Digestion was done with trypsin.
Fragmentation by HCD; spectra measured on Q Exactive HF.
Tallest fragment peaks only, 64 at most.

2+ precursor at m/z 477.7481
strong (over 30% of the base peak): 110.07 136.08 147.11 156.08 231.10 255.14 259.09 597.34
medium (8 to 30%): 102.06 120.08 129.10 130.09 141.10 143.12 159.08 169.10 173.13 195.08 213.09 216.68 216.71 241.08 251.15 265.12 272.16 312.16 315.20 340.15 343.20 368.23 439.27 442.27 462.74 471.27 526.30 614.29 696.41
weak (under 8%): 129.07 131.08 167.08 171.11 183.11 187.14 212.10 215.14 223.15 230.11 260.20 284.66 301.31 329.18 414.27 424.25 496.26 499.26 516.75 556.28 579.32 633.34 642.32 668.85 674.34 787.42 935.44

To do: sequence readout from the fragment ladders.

For the precursor at m/z 477.7481 in charge state 2+, the neutral mass is 953.482 Da.

y fragments, read from the C-terminus, starting with one water and one proton (19.018):
y1 156.08: +137.06 = H
y2 255.14: +99.06 = V
y3 368.23: +113.09 = L/I
y4 439.27: +71.04 = A
y5 526.30: +87.03 = S
y6 597.34: +71.04 = A
y7 696.41: +99.07 = V
The last y ion falls 258.08 short of MH+, which corresponds to possibly E + E

Combined: [258.08 Da]VASALVH. These steps give only the mass of each gap. Each L may be isoleucine.

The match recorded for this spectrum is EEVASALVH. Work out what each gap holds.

Gap 258.08 -> EE (258.085)
Its calculated mass is 953.482 Da, and the precursor gives 953.482.

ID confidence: almost certain
What each peak is: y1+ +H (156.08), y2+ +V (255.14), y3+ +L (368.23), y4+ +A (439.27), y5+ +S (526.30), y6+ +A (597.34), y7+ +V (696.41), b2+ +EE (259.09), y6-H2O+ (579.32), b2-H2O+ (241.08), b3-H2O+ (340.15), a1+ (102.06), a2+ (231.10), AS-CO internal (131.08), VA-CO internal (143.12), AS internal (159.08), VA internal (171.11), ASA-H2O internal (212.10), ASA internal (230.11), SAL internal (272.16), VASA internal (329.18), ASAL internal (343.20), Imm-H (110.07)